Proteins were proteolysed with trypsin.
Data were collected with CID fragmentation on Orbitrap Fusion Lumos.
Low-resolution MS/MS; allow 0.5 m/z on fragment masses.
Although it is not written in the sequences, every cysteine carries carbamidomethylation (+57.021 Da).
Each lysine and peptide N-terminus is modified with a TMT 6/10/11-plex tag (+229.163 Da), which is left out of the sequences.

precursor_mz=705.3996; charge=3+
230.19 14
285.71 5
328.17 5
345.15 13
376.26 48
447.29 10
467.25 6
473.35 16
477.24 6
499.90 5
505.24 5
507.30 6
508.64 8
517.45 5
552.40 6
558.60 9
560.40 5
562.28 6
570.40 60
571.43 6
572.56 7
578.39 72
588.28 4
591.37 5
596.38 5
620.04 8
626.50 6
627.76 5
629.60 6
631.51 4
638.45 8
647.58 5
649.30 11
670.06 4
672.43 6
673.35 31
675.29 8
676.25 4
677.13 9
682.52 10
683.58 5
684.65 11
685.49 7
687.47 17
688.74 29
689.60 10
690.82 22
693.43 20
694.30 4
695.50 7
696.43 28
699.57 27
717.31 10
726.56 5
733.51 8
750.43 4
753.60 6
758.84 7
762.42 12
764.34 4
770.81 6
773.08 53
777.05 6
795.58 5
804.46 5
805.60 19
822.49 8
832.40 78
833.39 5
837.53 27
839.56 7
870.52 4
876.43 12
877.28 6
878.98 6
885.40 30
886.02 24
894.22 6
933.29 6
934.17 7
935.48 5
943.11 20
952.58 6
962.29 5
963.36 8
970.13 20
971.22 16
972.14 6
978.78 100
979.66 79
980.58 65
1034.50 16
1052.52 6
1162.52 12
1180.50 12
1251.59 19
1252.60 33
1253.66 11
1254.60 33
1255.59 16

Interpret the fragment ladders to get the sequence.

In neutral form, the 3+ precursor at m/z 705.3996 has a mass of 2113.177 Da.

With water plus a proton (19.018) as the starting point, the y ladder from the C-terminus reads:
y1 376.26: +357.24 = K(+229.16)
y2 473.35: +97.09 = P
y3 570.40: +97.05 = P
y4 726.56: +156.16 = R
y5 839.56: +113.00 = L/I
y6 952.58: +113.02 = L/I
Interval from the last y ion to the full peptide (MH+): 1161.60 = a gap (residues unknown)

b ladder as read from the N-terminus, with a proton (1.007) as the base:
b1 345.15: +344.14 = D with the terminal +229.16
b2 505.24: +160.09 = C(+57.02)
b3 562.28: +57.04 = G
b4 649.30: +87.02 = S
b5 762.42: +113.12 = L/I
b6 876.43: +114.01 = N
b8 1034.50: +158.07 = a gap that may be A + S, or G + T (this step gives no order)
b9 1162.52: +128.02 = Q

What the steps support is DCGSLN[gap 158.07]QLLRPPK; they leave the rest open. Any L could be I.

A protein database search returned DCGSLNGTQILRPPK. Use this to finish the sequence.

158.07: GT, 158.069 by calculation
Whole peptide: calculated 2113.172 Da, measured 2113.177.

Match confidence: secure
Fragment ions:
376.26: y1
473.35: y2
570.40: y3
726.56: y4
839.56: y5
952.58: y6
591.37: y8^2
620.04: y9^2
677.13: y10^2
733.51: y11^2
777.05: y12^2
805.60: y13^2
885.40: y14^2
345.15: b1
505.24: b2
562.28: b3
649.30: b4
762.42: b5
876.43: b6
467.25: b7^2
1034.50: b8
1162.52: b9
638.45: b10^2
773.08: b12^2
552.40: y3-H2O
822.49: y5-NH3
699.57: precursor-H2O^3
571.43: y3+i
877.28: b6+i